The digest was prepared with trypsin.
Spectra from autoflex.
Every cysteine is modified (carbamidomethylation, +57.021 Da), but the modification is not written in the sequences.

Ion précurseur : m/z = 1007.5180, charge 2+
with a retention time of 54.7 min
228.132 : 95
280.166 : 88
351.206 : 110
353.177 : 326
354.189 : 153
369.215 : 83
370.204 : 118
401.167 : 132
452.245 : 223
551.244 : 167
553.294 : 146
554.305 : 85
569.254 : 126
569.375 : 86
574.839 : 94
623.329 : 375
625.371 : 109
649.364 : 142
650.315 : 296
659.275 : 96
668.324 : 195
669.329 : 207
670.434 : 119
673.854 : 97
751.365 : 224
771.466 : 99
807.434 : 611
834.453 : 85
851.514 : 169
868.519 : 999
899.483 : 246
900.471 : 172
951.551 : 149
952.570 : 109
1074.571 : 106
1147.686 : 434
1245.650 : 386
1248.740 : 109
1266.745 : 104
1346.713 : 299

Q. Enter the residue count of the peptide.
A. Number of residues: 19.

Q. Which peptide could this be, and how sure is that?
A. SEPSPAVTPVT(+79.97)PTTLIAPR
Match confidence: 0.99

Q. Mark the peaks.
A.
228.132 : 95 ?
280.166 : 88 ?
351.206 : 110 ?
353.177 : 326 ?
354.189 : 153 ?
369.215 : 83 int. PAVT
370.204 : 118 ?
401.167 : 132 b4
452.245 : 223 ?
551.244 : 167 b6-H2O
553.294 : 146 int. PSPAVT
554.305 : 85 ?
569.254 : 126 b6
569.375 : 86 y5
574.839 : 94 ?
623.329 : 375 y11++
625.371 : 109 ?
649.364 : 142 ?
650.315 : 296 b7-H2O
659.275 : 96 ?
668.324 : 195 b7
669.329 : 207 ?
670.434 : 119 y6
673.854 : 97 y12++
751.365 : 224 b8-H2O
771.466 : 99 y7
807.434 : 611 y15++
834.453 : 85 ?
851.514 : 169 y8-NH3
868.519 : 999 y8
899.483 : 246 y17++
900.471 : 172 ?
951.551 : 149 y9-H3PO4
952.570 : 109 ?
1074.571 : 106 ?
1147.686 : 434 y11-H3PO4
1245.650 : 386 y11
1248.740 : 109 y12-H3PO4
1266.745 : 104 ?
1346.713 : 299 y12